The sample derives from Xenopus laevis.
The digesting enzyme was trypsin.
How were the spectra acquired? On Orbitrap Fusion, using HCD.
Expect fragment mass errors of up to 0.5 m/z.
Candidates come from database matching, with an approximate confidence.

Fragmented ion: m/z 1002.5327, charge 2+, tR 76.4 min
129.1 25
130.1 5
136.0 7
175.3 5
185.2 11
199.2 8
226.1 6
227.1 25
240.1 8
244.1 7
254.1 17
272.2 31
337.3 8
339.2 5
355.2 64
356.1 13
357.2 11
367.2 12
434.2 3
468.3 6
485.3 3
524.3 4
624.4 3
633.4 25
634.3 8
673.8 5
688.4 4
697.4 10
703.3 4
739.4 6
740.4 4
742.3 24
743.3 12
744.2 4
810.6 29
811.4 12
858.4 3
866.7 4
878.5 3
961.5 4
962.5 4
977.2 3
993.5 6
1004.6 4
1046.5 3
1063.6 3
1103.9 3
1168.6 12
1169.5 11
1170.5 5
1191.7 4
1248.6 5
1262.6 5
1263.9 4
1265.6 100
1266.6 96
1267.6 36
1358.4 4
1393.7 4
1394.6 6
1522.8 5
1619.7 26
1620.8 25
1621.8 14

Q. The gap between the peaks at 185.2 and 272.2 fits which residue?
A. The spacing comes out at 87.0. That corresponds to serine (S), residue mass 87.0.

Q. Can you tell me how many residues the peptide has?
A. Peptide length = 17 residues.

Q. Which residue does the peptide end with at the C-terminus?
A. R = arginine.

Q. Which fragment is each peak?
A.
mz,ion
175.3,y1 +R
485.3,y3 +FY
742.3,y5 +WA
1168.6,y9
1265.6,y10 +P
633.4,y10++
1393.7,y11 +K
697.4,y11++
1522.8,y12 +E
1619.7,y13 +P
810.6,y13++
185.2,b2 +LA
272.2,b3 +S
739.4,b7
1262.6,b12
468.3,y3-NH3
1248.6,y10-NH3
624.4,y10-H2O++
688.4,y11-H2O++
254.1,b3-H2O
367.2,b4-H2O
244.1,a3
993.5,precursor-H2O++
136.0,imm Y
743.3,y5 iso1
1266.6,y10 iso1
1620.8,y13 iso1

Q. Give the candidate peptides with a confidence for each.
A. LASLPEKPPTIDWAFYR, 99%

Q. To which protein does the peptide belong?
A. ATP synthase subunit d, mitochondrial (atp5pd.S, Q6NTS1), residues 42 to 58 (other genes whose proteins hold it: 1).

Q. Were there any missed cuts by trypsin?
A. No, none.

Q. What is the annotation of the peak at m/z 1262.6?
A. Peak m/z 1262.6 -> b12: the first 12 residues (LASLPEKPPTID), charge 1+.

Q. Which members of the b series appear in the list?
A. b2, b3, b7 and b12.